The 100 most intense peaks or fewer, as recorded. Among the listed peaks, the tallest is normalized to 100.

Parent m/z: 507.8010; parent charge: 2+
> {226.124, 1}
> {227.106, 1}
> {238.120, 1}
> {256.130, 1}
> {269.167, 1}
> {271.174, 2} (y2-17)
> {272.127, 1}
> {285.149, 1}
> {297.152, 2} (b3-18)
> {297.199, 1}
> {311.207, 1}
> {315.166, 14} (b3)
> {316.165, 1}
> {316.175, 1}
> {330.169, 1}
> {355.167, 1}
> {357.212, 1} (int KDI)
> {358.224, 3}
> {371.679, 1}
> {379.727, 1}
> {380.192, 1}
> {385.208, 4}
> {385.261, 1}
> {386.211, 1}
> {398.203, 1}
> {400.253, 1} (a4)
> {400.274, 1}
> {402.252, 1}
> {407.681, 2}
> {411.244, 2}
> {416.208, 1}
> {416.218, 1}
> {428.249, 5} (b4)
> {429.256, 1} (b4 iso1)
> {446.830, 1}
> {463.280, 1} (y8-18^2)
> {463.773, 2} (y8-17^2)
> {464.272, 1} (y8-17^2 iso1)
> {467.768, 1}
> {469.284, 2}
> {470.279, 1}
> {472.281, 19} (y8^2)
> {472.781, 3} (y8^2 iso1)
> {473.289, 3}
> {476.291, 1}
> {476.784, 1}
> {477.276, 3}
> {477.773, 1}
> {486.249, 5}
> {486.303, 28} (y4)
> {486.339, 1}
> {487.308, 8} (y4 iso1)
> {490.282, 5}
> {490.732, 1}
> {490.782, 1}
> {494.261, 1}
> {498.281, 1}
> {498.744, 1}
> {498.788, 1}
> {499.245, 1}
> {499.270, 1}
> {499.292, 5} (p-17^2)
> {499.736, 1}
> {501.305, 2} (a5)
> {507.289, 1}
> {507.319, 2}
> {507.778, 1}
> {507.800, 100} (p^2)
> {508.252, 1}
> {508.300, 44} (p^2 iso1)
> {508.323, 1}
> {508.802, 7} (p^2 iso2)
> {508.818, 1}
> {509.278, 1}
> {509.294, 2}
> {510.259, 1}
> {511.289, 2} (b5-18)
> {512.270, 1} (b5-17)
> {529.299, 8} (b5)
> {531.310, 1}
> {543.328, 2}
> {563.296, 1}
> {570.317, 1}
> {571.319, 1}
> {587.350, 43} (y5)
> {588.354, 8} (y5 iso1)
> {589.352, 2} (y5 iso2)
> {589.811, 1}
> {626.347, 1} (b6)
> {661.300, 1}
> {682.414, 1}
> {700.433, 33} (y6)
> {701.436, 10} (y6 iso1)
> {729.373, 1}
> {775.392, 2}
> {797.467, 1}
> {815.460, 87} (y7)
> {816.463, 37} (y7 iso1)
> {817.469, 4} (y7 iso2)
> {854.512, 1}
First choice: AKDITPTLR
Estimated confidence: 0.99
Also possible: none in contention
Chemical formula: C44H79N13O14
Monoisotopic mass: 1013.5869 Da
Matched intensity: 85%
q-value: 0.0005
Organism: Bos taurus
Measured neutral mass: 1013.587 Da
Order not fixed by the main ion series: T7-R9

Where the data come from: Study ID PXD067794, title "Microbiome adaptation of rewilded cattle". Sample species: Bos taurus. The sample: material: feces; setting: rewilded free-ranging herd, forest and coastal foraging; extract: microbial cell protein, in-gel tryptic digest. Digestion protease: trypsin. Measured on timsTOF Pro.